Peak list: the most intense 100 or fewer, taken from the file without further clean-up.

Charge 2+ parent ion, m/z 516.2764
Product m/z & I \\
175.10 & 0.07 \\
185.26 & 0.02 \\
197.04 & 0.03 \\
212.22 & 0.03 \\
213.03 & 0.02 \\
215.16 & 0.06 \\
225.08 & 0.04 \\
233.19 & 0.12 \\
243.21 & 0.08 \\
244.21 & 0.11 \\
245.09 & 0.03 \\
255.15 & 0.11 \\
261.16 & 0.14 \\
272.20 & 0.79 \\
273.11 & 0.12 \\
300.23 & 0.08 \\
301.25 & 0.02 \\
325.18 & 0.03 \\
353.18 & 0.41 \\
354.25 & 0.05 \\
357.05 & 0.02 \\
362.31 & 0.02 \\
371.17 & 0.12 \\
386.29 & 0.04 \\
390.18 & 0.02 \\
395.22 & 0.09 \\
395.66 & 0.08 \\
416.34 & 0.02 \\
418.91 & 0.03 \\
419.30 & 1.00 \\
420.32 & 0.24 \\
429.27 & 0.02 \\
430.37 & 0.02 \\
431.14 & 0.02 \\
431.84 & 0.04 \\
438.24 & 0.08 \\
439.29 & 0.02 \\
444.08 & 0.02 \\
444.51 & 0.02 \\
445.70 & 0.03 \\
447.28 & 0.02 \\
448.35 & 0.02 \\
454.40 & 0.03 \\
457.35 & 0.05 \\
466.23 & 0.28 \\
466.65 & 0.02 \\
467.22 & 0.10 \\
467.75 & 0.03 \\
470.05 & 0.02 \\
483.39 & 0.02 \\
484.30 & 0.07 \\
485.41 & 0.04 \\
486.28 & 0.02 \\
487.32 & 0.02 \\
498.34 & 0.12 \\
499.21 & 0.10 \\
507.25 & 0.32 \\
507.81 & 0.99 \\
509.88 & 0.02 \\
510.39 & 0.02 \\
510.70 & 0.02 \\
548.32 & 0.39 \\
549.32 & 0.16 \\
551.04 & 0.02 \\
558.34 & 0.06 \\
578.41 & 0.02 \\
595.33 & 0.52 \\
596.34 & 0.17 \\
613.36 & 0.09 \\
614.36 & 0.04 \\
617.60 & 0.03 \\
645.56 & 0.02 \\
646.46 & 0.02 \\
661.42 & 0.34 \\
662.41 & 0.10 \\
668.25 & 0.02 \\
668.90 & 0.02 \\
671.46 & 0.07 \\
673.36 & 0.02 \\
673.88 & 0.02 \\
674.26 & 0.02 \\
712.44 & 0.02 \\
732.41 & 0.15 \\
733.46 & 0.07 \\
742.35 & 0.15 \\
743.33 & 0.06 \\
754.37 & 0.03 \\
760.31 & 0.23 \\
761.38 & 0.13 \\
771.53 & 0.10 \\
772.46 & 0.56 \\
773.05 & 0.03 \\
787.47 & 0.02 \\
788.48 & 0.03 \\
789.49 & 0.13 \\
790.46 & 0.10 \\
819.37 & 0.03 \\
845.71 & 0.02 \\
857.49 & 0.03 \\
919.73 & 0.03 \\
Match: ELQLEFPR
Confidence: 99%
Lower-ranked matches: n/a
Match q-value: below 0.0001; Protein match: Uncharacterized protein (AB1Y20_019889, A0AB34JS46); Observed mass: 1030.538 Da; Residues the ladder does not order: E1-L2
Peak labels: 175.10 (y1); 215.16 (a2); 225.08 (b2-H2O); 243.21 (b2); 255.15 (y2-NH3); 272.20 (y2); 353.18 (b3-H2O); 371.17 (b3); 395.22 (y6++); 419.30 (y3); 420.32 (y3 isotope); 466.23 (b4-H2O); 484.30 (b4); 507.25 (precursor-H2O++); 548.32 (y4); 549.32 (y4 isotope); 595.33 (b5-H2O); 613.36 (b5); 614.36 (b5 isotope); 661.42 (y5); 662.41 (y5 isotope); 732.41 (a6); 742.35 (b6-H2O); 760.31 (b6); 761.38 (b6 isotope); 771.53 (y6-H2O); 772.46 (y6-NH3); 789.49 (y6); 857.49 (b7)

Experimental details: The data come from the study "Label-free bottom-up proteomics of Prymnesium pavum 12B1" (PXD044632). The analysed material came from Prymnesium parvum. Conditions of this sample: strain: 12B1; material: lyophilized cell pellet; extract: tryptic peptides (urea/SDS lysate). Proteolysis: trypsin. Acquisition details: instrument Orbitrap Fusion, fragmentation CID. MS2 resolution: low (0.5 m/z tolerance).